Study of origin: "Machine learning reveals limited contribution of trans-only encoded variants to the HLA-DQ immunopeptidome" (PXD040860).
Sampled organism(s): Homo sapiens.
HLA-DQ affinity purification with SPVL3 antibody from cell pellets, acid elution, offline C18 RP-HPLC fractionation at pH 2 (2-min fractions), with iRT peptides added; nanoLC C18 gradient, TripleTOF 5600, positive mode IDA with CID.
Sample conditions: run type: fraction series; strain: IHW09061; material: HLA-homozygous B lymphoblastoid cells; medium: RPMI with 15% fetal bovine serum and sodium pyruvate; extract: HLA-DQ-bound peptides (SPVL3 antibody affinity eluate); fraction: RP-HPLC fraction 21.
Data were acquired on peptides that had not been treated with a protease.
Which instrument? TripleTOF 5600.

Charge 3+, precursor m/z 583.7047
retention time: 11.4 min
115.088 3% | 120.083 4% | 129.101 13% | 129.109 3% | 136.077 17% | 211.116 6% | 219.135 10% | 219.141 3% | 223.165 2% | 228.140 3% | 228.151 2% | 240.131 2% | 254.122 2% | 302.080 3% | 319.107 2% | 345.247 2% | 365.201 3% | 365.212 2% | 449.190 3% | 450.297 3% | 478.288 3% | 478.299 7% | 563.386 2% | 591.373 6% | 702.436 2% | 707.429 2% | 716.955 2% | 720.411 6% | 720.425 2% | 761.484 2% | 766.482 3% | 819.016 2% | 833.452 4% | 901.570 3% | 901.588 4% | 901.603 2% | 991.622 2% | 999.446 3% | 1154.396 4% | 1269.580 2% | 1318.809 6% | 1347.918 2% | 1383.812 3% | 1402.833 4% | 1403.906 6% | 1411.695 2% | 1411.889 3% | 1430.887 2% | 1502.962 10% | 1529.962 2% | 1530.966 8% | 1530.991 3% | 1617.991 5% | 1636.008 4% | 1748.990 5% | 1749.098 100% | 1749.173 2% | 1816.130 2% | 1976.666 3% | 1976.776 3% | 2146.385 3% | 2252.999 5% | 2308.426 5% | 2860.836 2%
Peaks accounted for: 211.116: b2-NH3, 219.135: y2, 228.151: b2, 365.201: b3, 450.297: a4, 478.288: b4, 563.386: a5, 591.373: b5, 720.411: b6, 761.484: y13^2+, 901.588: y8, 1318.809: b11, 1502.962: a13, 1530.966: b13, 1617.991: b14, 1749.098: precursor
Hits:
1) ARHLIEKSVRKIVSL, 99%
Mods: none; Molecular formula: C78H141N25O20; Calculated monoisotopic mass: 1748.0785 Da; Bonds covered: 9 of 14; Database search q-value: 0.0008; Protein's organism: Homo sapiens; Precursor neutral mass: 1748.092 Da; Residues whose order the peaks leave open: A1-R2, S8-K11, I12-V13